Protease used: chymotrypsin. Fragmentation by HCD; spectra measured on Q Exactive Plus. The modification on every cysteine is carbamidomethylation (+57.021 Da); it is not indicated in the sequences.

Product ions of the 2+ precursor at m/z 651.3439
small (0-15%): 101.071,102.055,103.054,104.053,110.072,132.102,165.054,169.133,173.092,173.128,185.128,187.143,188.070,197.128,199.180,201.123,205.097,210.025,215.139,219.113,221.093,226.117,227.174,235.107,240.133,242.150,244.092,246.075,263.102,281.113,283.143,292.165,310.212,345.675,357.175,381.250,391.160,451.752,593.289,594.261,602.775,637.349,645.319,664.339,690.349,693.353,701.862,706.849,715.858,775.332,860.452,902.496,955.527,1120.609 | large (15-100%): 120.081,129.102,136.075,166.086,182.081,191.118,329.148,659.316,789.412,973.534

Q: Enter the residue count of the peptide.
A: Its length is 11 residues.

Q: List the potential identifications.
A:
1. YKATEPVIAFY (0.99)

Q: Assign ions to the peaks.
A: immonium E = 102.055; immonium F = 120.081; immonium Y = 136.075; int(PV-CO) = 169.133; int(AT) = 173.092; y1 = 182.081; int(IA) = 185.128; int(AF-CO) = 191.118; int(PV) = 197.128; int(AF) = 219.113; b2 = 292.165; int(PVI) = 310.212; y2 = 329.148; b6 2+ = 345.675; int(PVIA) = 381.250; b8 2+ = 451.752; b5 = 593.289; b6 = 690.349; b7 = 789.412; b8 = 902.496; b9-H2O = 955.527; b9 = 973.534; b10 = 1120.609

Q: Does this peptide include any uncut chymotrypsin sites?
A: 2, namely after Y1 and F10.

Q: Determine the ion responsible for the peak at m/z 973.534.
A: The ion b9 accounts for m/z 973.534: the first 9 residues (YKATEPVIA), charge 1+.